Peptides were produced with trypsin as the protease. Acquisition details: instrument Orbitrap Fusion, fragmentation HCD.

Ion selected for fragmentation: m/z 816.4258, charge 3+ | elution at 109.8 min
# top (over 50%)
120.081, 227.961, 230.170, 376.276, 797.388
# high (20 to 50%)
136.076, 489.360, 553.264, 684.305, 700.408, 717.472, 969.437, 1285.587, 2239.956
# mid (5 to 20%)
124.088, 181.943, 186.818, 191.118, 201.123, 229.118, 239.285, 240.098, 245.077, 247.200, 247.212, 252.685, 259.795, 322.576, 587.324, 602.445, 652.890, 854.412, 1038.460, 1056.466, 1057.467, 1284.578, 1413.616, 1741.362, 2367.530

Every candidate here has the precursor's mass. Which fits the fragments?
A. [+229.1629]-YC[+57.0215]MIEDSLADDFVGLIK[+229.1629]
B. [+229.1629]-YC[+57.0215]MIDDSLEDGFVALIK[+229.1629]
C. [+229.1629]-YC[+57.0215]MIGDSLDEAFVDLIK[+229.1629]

The answer is C. Ion matches (b and y): 6 for A, 6 for B and 12 for C.

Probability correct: 99%
What each peak is:
* 376.276 = y1
* 120.081 = immonium F
* 797.388 = b4
* 230.170 = intact tag
* 969.437 = b6
* 717.472 = y4
* 489.360 = y2
* 684.305 = b3
* 136.076 = immonium Y
* 553.264 = b2
* 201.123 = int(SL)
* 1057.467 = b7+i
* 602.445 = y3
* 245.077 = int(DE)
* 1413.616 = b10
* 1038.460 = b7-18
* 1056.466 = b7
* 854.412 = b5
* 229.118 = int(LD)
* 1284.578 = b9